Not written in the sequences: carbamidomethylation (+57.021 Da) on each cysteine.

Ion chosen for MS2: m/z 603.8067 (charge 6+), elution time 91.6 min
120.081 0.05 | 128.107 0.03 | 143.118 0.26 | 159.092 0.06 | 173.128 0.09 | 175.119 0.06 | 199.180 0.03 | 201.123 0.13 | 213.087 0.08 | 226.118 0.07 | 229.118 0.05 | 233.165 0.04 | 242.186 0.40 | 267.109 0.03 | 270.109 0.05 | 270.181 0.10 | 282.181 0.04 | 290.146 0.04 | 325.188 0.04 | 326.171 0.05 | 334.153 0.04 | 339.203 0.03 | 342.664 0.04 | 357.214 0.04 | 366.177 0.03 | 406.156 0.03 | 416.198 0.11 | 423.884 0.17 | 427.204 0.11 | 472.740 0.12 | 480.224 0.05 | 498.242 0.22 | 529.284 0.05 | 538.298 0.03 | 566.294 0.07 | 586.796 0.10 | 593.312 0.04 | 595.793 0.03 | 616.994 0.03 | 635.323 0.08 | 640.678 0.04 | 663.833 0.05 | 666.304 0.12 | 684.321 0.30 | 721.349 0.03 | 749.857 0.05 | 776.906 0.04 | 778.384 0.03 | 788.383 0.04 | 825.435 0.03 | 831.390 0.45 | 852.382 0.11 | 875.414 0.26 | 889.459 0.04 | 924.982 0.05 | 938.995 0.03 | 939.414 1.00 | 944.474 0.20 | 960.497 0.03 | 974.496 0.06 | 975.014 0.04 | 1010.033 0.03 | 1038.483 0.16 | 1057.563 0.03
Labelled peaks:
175.12,y1 +R
290.15,y2 +D
427.20,y3 +H
498.24,y4 +A
684.32,y5 +W
342.66,y5++
831.39,y6 +F
416.20,y6++
944.47,y7 +I
472.74,y7++
1057.56,y8 +I
529.28,y8++
586.80,y9++ +D
635.32,y10++ +P
423.88,y10+++
663.83,y11++ +G
721.35,y12++ +D
749.86,y13++ +G
201.12,b2 +VT
566.29,b5 +VEH
776.91,b13++
825.44,b14++ +P
889.46,b15++ +Q
593.31,b15+++
939.00,b16++ +V
1010.03,b18++ +AA
334.15,y5-NH3++
282.18,b3-H2O
173.13,a2
538.30,a5
213.09,int PD
226.12,int PQ
229.12,int VE
242.19,int KL
267.11,int EH
270.11,int DGP
325.19,int PQV
326.17,int PDI
357.21,int DKL
366.18,int VEH
120.08,imm. F
159.09,imm. W
Top hit: VTVEHPDKLEEKFPQVAATGDGPDIIFWAHDR - confident
Modified residues: none
Calculated mass: 3616.7950 Da
Cleavages seen: 20 of 31
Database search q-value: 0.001
Protein match: Maltose/maltodextrin-binding periplasmic protein (malE, P0AEX9)
Residues: 61-92
Organism: Escherichia coli

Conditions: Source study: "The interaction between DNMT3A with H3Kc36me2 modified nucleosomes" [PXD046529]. Material from Homo sapiens was analysed. Experimental condition: material: recombinant DNMT3A1 (1-427) in complex with H3Kc36me2 nucleosomes; treatment: EDC/sulfo-NHS cross-linking; extract: gel bands above DNMT3A1 1-427, tryptic digest. The protease used was trypsin. Acquisition was done on Orbitrap Fusion Lumos.